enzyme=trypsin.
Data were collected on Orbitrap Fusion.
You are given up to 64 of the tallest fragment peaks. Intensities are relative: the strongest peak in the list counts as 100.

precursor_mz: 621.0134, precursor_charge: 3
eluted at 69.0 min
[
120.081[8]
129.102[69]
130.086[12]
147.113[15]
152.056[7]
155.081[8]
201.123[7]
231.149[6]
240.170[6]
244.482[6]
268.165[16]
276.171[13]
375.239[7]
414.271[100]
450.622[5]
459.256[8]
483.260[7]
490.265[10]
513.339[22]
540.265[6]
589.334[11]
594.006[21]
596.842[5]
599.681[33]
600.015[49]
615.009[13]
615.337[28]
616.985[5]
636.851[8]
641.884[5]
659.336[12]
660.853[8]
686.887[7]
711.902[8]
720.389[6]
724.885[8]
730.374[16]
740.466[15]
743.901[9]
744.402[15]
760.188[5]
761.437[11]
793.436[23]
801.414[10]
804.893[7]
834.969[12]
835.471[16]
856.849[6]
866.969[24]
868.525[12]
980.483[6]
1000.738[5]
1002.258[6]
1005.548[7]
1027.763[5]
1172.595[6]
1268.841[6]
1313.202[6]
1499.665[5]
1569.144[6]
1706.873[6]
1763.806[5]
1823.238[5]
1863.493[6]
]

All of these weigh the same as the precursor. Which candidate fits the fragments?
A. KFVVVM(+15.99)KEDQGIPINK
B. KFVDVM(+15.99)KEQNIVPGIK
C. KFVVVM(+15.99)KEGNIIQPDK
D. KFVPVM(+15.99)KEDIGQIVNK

B, namely KFVDVM(+15.99)KEQNIVPGIK.

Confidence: 99%
Peak labels:
120.08	F immonium
129.10	y1-H2O
130.09	y1-NH3
147.11	y1
155.08	internal PG
268.17	internal PGI
276.17	b2
375.24	b3
414.27	y4
490.27	b4
513.34	y5
589.33	b5
599.68	parent-CH4SO+++
600.02	parent-CH4SO+++ isotope
615.01	parent-H2O+++
615.34	parent-NH3+++
636.85	y11++
711.90	y13-CH4SO++
740.47	y7
743.90	y13++
744.40	y13++ isotope
761.44	y14-CH4SO++
793.44	y14++
801.41	b14++
834.97	y15-CH4SO++
835.47	y15-CH4SO++ isotope
866.97	y15++
868.53	y8